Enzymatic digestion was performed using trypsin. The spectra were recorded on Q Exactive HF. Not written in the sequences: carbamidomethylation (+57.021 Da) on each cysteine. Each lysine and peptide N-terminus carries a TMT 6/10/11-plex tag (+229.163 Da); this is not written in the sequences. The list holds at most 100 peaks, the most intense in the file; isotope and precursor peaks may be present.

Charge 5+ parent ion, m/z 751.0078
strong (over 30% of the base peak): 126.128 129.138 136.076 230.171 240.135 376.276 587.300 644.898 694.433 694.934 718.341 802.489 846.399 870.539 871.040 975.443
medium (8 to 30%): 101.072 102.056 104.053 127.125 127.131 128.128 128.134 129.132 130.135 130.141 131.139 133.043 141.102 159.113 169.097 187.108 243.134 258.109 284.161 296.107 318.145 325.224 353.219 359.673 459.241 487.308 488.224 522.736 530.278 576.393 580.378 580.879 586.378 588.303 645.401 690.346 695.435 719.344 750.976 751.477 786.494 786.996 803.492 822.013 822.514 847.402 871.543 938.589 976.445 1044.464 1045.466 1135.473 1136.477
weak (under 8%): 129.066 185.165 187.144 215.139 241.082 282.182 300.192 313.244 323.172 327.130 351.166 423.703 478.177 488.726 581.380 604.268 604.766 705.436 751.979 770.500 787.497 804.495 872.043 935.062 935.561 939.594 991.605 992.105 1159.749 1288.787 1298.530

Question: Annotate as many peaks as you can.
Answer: 376.28: y1, 576.39: y3, 705.44: y4, 353.22: y4^2, 802.49: y5, 1159.75: y6, 580.38: y6^2, 1288.79: y7, 644.90: y7^2, 694.43: y8^2, 786.49: y10^2, 822.01: y11^2, 870.54: y12^2, 935.06: y13^2, 991.61: y14^2, 459.24: b2, 530.28: b3, 587.30: b4, 718.34: b5, 846.40: b6, 975.44: b7, 1135.47: b8, 1298.53: b9, 690.35: a5, 129.07: internal-AG, 141.10: internal-PA-CO, 159.11: internal-SV-CO, 169.10: internal-PA, 187.11: internal-SV, 187.14: internal-TL-CO, 215.14: internal-TL, 240.14: internal-PAA, 243.13: internal-LE, 258.11: internal-QE, 282.18: internal-LSV-H2O, 300.19: internal-LSV, 487.31: internal-EK, 586.38: internal-VEK, 101.07: imm. Q, 102.06: imm. E, 104.05: imm. M, 133.04: imm. C(cam), 136.08: imm. Y, 230.17: whole tag, 126.13: reporter, 127.13: reporter, 127.13: reporter, 128.13: reporter, 128.13: reporter, 129.13: reporter, 129.14: reporter, 130.14: reporter, 130.14: reporter, 131.14: reporter, 580.88: y6^2 iso1, 581.38: y6^2 iso2, 588.30: b4 iso1, 645.40: y7^2 iso1, 694.93: y8^2 iso1, 695.44: y8^2 iso2, 719.34: b5 iso1, 787.00: y10^2 iso1, 787.50: y10^2 iso2, 803.49: y5 iso1, 804.50: y5 iso2, 822.51: y11^2 iso1, 847.40: b6 iso1, 871.04: y12^2 iso1, 871.54: y12^2 iso2, 872.04: y12^2 iso3, 935.56: y13^2 iso1, 976.45: b7 iso1, 992.11: y14^2 iso1, 1136.48: b8 iso1

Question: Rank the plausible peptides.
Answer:
1. NDAGMQECYATLSVLEPAAIVEKPESIK, 0.99

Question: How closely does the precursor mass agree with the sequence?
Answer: Compared with the calculated m/z (751.0038), the error amounts to +5.3 ppm.

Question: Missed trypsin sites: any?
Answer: None were missed.